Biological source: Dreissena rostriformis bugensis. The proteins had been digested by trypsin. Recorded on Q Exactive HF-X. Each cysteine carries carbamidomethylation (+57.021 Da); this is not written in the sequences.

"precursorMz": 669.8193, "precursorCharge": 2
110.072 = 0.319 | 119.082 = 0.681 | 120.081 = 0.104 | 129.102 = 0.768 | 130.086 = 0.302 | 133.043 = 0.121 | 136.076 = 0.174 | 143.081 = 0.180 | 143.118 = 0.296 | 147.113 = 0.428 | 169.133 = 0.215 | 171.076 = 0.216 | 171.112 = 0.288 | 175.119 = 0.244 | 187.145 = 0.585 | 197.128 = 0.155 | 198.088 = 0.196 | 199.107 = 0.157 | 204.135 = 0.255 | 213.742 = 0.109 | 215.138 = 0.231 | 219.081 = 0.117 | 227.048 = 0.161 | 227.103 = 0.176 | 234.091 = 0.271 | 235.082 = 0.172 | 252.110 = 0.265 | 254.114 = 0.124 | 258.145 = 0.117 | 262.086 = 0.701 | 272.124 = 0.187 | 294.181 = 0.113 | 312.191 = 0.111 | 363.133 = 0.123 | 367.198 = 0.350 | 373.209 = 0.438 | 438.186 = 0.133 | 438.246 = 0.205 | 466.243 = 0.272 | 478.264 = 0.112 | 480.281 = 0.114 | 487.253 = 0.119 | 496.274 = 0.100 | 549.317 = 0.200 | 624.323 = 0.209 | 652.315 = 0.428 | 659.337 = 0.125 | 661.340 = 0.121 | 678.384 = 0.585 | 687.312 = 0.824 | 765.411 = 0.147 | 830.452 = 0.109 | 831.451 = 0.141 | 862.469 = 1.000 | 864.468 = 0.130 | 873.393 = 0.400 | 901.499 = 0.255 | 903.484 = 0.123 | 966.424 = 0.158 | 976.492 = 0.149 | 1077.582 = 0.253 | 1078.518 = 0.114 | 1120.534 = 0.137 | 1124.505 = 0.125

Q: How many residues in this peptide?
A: A total of 12 residues.

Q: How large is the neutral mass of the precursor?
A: 1337.624 Da, which is the difference m/z − 1.00728 multiplied by 2.

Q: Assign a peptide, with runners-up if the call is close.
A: TCTNPSPTLYGK (99%)

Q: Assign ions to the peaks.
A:
129.102  y1-H2O
130.086  y1-NH3
133.043  immonium C(cam)
136.076  immonium Y
147.113  y1
204.135  y2
234.091  a2
262.086  b2
294.181  internal-PTL-H2O
312.191  internal-PTL
363.133  b3
367.198  y3
480.281  y4
496.274  internal-PSPTL
659.337  internal-PSPTLY
678.384  y6
765.411  y7
862.469  y8

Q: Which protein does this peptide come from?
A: C1q domain-containing protein (DPMN_189379, A0A9D4DTF6, Dreissena polymorpha), residues 297 to 308 (not unique: other genes encoding it, 2).

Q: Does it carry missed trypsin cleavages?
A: None present.

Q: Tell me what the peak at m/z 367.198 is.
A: Ion: y3. m/z: 367.198. Corresponds to the last 3 residues (YGK), charge 1+.